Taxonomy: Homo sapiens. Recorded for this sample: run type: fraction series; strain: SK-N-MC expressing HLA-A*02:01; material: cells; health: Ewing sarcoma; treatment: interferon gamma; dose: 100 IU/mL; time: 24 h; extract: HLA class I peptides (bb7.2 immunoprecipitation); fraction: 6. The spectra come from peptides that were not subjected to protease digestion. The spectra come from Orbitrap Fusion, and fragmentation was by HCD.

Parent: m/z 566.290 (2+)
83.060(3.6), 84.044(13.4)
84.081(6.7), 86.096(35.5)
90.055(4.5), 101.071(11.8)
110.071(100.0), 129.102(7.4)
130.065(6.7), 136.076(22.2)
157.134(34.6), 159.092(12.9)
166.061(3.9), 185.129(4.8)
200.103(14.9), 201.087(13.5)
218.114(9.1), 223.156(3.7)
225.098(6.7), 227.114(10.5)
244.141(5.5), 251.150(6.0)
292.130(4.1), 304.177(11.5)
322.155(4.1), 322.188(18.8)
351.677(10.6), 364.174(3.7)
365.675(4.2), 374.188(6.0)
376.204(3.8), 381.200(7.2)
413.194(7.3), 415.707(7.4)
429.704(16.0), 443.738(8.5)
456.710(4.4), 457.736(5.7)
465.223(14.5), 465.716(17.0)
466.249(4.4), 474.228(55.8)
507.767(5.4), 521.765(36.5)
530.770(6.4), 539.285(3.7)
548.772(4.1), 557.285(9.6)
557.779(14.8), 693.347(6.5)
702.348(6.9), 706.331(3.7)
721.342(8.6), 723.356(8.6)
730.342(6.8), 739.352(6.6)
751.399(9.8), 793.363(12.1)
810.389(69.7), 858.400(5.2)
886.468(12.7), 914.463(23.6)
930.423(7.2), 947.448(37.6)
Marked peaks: 90.055 [y1 +A], 218.114 [y2 +Q], 723.356 [y5 +RWY], 810.389 [y6 +S], 947.448 [y7 +H], 474.228 [y7++], 530.770 [y8++ +L], 185.129 [b2 +AL], 322.188 [b3 +H], 751.399 [b6 +SRW], 376.204 [b6++], 914.463 [b7 +Y], 457.736 [b7++], 521.765 [b8++ +Q], 200.103 [y2-H2O], 201.087 [y2-NH3], 706.331 [y5-NH3], 793.363 [y6-NH3], 930.423 [y7-NH3], 465.223 [y7-H2O++], 465.716 [y7-NH3++], 304.177 [b3-H2O], 157.134 [a2], 886.468 [a7], 557.285 [parent-H2O++], 557.779 [parent-NH3++], 223.156 [internal LH-CO], 225.098 [internal HS], 244.141 [internal SR], 251.150 [internal LH], 292.130 [internal YQ], 381.200 [internal HSR], 84.044 [imm(Q-NH3)], 86.096 [imm(L/I)], 101.071 [imm(Q)], 110.071 [imm(H)], 136.076 [imm(Y)], 159.092 [imm(W)]
Potential peptides:
1) ALHSRWYQA (99%)
Mods: none; Chemical formula: C52H74N16O13; Cleavages seen: 7 of 8; Measured neutral mass: 1130.565 Da; Residues whose order the peaks leave open: R5-W6